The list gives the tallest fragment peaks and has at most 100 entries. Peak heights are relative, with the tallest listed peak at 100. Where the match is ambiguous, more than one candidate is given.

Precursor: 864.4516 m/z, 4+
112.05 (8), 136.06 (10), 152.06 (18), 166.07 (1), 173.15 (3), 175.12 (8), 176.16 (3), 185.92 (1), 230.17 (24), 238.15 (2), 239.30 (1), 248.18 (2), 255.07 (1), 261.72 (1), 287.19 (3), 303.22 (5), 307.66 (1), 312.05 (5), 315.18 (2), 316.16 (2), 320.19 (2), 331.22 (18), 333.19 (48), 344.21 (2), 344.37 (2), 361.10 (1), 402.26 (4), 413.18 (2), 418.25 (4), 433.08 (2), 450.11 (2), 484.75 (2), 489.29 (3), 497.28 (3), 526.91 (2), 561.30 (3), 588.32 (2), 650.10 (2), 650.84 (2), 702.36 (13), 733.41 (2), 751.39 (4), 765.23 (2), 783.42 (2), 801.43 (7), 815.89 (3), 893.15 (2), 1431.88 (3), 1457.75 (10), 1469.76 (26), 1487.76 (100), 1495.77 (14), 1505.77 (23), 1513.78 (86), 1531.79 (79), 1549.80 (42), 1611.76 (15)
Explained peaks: 175.12 [y1 +R], 333.19 [y3 +TG], 331.22 [b1 +[TMT6plex]-T], 418.25 [b2 +S], 315.18 [y3-H2O], 316.16 [y3-NH3], 303.22 [a1], 230.17 [cleaved tag]
Hits: {"[TMT6plex]-TSGLVVEVGHGVSYVVPIYEGY[Phospho]PLPSITGR": "less likely", "[TMT6plex]-TSGLVVEVGHGVSYVVPIY[Phospho]EGYPLPSITGR": "less likely", "[TMT6plex]-TSGLVVEVGHGVSYVVPIYEGYPLPS[Phospho]ITGR": "less likely", "[TMT6plex]-TSGLVVEVGHGVSY[Phospho]VVPIYEGYPLPSITGR": "less likely"}
The fragments leave the site open.
Observed mass: 3453.777 Da

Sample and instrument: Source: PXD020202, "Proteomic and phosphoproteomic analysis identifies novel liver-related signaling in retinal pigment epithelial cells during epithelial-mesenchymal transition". Origin (species): Homo sapiens. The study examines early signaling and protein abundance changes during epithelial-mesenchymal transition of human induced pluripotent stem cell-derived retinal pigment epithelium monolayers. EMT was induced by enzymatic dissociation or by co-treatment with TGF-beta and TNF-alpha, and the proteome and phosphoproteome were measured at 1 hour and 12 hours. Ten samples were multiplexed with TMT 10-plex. Recorded for this sample: strain: hiPSC-derived retinal pigment epithelium (from IMR-90 fibroblast iPSCs); material: cells. The peptides result from digestion with trypsin. Note that the instrument was Q Exactive. Peaks come from MaxQuant's processed lists, in which most multiply charged fragments are given as 1+.